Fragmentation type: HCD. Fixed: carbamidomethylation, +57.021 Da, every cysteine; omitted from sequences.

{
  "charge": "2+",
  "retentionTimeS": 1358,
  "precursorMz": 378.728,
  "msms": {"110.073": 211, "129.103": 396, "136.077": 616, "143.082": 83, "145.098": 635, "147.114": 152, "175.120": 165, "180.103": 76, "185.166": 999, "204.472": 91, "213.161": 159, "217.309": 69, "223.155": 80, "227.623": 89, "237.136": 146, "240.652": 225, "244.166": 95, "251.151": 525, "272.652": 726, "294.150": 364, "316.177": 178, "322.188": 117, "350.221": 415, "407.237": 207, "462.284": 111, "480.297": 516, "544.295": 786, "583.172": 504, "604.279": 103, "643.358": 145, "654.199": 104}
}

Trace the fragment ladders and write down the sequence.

Since the precursor at m/z 378.728 has charge 2+, its neutral mass is 755.441 Da.

y series from the C-terminal end, starting value H2O + H+ (19.018):
y1 147.114: +128.096 = K
y2 294.150: +147.036 = M(+15.99)
y3 407.237: +113.087 = L/I
y4 544.295: +137.058 = H
y5 643.358: +99.063 = V
Going from the last y ion to the whole peptide (MH+): 113.09 = L/I

b-ion series, N-terminus onward, starting at 1.007 (a proton):
b2 213.161: +212.154 = perhaps L/I + V (order unknown)
b3 350.221: +137.060 = H
Interval from the last b ion to the full peptide (MH+ less H2O): 388.22 = an unresolved gap

The matched sequence, LVHLM(ox)K, has a theoretical mass of 755.436 Da. Telling L from I takes more than these masses.

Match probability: 0.99
Annotation: y1 147.114 | y2 294.150 | y3 407.237 | y4 544.295 | y4++ 272.652 | y5 643.358 | y5++ 322.188 | b2 213.161 | b3 350.221 | y1-H2O 129.103 | y4-CH4SO 480.297 | y4-CH4SO++ 240.652 | a2 185.166 | internal HL-CO 223.155 | internal VH 237.136 | internal HL 251.151 | H immonium 110.073